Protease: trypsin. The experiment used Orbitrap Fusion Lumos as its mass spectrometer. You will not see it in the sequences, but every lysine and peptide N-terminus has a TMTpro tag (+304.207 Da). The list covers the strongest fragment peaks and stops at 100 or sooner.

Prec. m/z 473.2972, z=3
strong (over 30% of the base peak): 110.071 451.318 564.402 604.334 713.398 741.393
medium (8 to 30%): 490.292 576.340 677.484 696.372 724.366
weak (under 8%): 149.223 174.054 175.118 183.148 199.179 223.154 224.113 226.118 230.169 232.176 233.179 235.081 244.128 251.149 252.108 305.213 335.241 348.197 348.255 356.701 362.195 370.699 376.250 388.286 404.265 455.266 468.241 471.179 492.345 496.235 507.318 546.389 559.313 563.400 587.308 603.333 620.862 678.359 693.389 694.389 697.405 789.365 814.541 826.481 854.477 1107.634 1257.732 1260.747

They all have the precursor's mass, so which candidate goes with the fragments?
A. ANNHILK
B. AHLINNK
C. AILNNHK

Result: A, ANNHILK.

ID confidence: 0.99
Peak assignments: immonium H 110.071; internal HI-CO 223.154; internal NH-CO 224.113; internal HI 251.149; internal NH 252.108; cleaved tag 305.213; a1 348.255; b4-H2O²⁺ 362.195; b1 376.250; y1 451.318; b2 490.292; y2-H2O 546.389; y2 564.402; a3 576.340; b3-NH3 587.308; b3 604.334; y3 677.484; a4 713.398; b4-NH3 724.366; b4 741.393; y4 814.541; a5 826.481; b5 854.477